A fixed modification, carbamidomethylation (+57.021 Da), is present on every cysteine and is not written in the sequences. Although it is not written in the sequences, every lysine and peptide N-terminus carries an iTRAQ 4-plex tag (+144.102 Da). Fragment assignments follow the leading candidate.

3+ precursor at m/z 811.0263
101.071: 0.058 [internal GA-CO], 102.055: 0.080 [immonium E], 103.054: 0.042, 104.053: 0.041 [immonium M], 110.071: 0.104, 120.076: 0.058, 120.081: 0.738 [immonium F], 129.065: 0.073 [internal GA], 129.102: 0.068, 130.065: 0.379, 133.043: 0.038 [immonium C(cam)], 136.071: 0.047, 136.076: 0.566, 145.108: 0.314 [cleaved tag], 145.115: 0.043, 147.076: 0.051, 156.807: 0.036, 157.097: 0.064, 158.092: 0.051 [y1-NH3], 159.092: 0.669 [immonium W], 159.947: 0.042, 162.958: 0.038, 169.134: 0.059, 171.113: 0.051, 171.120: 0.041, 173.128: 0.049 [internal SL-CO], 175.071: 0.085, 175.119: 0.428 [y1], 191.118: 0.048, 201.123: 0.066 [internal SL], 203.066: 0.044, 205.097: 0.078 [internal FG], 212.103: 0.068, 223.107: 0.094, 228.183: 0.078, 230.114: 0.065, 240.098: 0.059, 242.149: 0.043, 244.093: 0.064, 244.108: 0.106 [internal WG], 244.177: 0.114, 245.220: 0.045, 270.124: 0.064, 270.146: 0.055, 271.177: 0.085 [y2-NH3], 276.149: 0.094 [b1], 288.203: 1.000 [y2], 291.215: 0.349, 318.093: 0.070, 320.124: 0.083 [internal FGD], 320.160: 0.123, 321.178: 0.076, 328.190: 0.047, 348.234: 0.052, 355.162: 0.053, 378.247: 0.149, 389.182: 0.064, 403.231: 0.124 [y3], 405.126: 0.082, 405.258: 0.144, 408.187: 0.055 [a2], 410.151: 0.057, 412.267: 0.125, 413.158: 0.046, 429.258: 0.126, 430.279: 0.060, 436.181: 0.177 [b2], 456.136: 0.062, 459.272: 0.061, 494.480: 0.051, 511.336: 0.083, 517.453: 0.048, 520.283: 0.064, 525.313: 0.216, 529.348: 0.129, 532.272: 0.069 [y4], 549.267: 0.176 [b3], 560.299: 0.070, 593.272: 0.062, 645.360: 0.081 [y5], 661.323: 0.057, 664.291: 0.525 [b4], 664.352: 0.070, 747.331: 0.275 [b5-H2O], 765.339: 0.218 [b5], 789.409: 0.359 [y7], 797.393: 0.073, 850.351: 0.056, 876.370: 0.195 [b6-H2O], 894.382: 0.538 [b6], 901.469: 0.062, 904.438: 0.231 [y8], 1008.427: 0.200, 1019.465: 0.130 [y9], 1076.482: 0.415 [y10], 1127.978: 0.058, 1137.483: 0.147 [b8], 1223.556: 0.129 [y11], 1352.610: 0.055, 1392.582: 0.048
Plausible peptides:
  MCIN(+0.98)TEWGAFGDDGSLEDIR [very high]
Modifications: deamidation on N4
Molecular formula: C100[13C]3H155N26[15N]O37S2
Theoretical neutral mass: 2430.0590 Da
Intensity explained: 58%
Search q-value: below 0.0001
From protein: Hexokinase-1 (Hk1, P17710)
Protein's organism: Mus musculus
Residues whose order the peaks leave open: W7-G8, G14-S15

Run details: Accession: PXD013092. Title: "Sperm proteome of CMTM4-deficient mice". The biological source of the sample is Mus musculus. Experimental condition: material: sperm; itraq mix: Cmtm4 knockout and wild type. Digested with trypsin. Measured on Q Exactive.